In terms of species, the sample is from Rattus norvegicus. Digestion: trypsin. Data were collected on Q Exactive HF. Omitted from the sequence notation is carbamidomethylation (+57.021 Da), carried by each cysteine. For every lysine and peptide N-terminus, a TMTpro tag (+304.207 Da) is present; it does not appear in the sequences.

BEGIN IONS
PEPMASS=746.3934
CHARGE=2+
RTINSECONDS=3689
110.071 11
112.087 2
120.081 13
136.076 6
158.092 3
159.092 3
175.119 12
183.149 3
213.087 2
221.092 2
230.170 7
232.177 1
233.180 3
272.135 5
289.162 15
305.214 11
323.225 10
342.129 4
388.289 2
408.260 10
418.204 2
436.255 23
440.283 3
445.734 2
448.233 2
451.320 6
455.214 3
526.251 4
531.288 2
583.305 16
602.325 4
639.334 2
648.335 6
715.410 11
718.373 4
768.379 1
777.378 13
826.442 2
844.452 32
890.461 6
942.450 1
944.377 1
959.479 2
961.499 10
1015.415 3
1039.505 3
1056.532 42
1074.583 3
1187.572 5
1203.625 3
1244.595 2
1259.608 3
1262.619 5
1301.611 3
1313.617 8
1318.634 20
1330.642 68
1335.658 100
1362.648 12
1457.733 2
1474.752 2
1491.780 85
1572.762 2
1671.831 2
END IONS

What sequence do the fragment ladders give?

The precursor at m/z 746.3934 with charge 2+ has a neutral mass of 1490.772 Da.

y series | from C-terminus | start H2O + H+ (19.018):
y1 175.119: +156.101 = R
y2 289.162: +114.043 = N
y3 418.204: +129.042 = E
y4 531.288: +113.084 = L/I
y5 602.325: +71.037 = A
y6 715.410: +113.085 = L/I
y7 844.452: +129.042 = E
y8 959.479: +115.027 = D
y9 1056.532: +97.053 = P
What is left from the last y ion to MH+: 435.25 = M with the terminal +304.21

b fragments, read from the N-terminus, starting with one proton (1.007):
b1 436.255: +435.248 = M with the terminal +304.21
b3 648.335: +212.080 = a mass that would fit D + P
b4 777.378: +129.043 = E
b5 890.461: +113.083 = L/I
b6 961.499: +71.038 = A
b7 1074.583: +113.084 = L/I
b8 1203.625: +129.042 = E
From the end of the b ladder to the whole peptide (MH+, less water): 270.14 = a mass that would fit N + R

We match the spectrum to MPDELALENR, calculated mass 1490.772 Da. The ladders do not distinguish L from I.

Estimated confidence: 99%
Assigned peaks: Imm-R-NH3 at 112.087; y1-NH3 at 158.092; y1 at 175.119; y2-NH3 at 272.135; y2 at 289.162; tag ion at 305.214; internal-PDE at 342.129; a1 at 408.260; y3 at 418.204; b1 at 436.255; internal-PDEL at 455.214; internal-PDELA at 526.251; y4 at 531.288; y5 at 602.325; internal-PDELAL at 639.334; b3 at 648.335; y6 at 715.410; b4 at 777.378; y7-H2O at 826.442; y7 at 844.452; b5 at 890.461; y8-NH3 at 942.450; y8 at 959.479; b6 at 961.499; y9-NH3 at 1039.505; y9 at 1056.532; b7 at 1074.583; b8 at 1203.625; precursor at 1491.780